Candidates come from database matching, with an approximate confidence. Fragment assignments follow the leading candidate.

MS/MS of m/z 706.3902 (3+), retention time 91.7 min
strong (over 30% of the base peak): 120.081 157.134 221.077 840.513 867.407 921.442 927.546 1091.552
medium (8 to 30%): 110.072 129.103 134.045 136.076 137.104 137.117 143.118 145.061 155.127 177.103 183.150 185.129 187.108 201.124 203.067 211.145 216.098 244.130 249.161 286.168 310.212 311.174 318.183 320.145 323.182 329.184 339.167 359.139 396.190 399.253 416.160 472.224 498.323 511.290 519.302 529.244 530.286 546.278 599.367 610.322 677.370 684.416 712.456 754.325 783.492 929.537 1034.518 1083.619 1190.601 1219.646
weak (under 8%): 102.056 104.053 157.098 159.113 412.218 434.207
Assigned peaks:
155.127 y1
286.168 y2
399.253 y3
498.323 y4
599.367 y5
712.456 y6
783.492 y7
840.513 y8
927.546 y9
1083.619 y11
323.182 b3
519.302 b5
677.370 b7
921.442 b9
1034.518 b10
1091.552 b11
546.278 b11++
1190.601 b12
137.117 y1-H2O
216.098 int SGA
244.130 int GVS
329.184 int SGAL
102.056 imm E
104.053 imm M
Suggested sequence: K(+8)GEPVSAEDLGVSGALTVLMK(+8) (firm, 99%)
Mods: a heavy SILAC label on K1 and a heavy SILAC label on K21; Elemental formula: C79[13C]12H157N19[15N]4O31S; Share of listed intensity explained: 42%; Backbone bonds with an ion: 15 of 20; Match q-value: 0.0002; Protein: C-1-tetrahydrofolate synthase, cytoplasmic (MTHFD1, P11586); Protein's organism: Homo sapiens; Order not shown by the fragments: K1-E3, P4-V5, S6-A7, E8-D9

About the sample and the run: Material from Homo sapiens was analysed. Recorded for this sample: strain: SNU-16; material: cells; health: stomach cancer; fraction: fraction 6. The proteins had been digested by trypsin. The mass spectrometer used was Q Exactive, with HCD as the fragmentation method.